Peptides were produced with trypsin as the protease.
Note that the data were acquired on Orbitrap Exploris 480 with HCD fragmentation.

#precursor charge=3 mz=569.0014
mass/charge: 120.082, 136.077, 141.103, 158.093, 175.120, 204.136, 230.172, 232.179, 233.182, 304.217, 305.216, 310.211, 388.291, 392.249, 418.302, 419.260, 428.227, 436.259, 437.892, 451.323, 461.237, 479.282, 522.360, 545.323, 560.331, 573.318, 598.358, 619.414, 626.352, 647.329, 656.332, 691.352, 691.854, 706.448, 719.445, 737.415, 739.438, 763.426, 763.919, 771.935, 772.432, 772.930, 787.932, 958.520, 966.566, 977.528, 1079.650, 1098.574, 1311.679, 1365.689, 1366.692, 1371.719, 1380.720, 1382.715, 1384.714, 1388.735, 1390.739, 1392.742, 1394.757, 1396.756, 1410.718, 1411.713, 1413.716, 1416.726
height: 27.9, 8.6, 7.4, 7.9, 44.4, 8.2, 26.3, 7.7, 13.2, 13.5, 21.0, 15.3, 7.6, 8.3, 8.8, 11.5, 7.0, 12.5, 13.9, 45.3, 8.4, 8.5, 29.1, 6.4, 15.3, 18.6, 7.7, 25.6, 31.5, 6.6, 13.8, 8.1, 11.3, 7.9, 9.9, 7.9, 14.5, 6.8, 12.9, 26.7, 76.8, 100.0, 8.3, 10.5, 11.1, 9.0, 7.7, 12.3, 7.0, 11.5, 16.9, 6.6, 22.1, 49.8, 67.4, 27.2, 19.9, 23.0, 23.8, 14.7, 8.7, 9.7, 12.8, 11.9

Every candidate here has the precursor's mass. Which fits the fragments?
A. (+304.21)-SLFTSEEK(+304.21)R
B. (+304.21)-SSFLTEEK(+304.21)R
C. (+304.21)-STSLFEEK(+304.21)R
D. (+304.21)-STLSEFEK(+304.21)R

Option B. The matched b and y ions number 4 for A, 9 for B, 4 for C and 4 for D.

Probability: 0.99
Labelled peaks: 120.082 (immonium F), 158.093 (y1-17), 175.120 (y1), 304.217 (y2^2), 305.216 (intact tag), 392.249 (b1), 479.282 (b2), 598.358 (a3), 626.352 (b3), 719.445 (y3-17), 739.438 (b4), 966.566 (y5), 1079.650 (y6), 1098.574 (b7)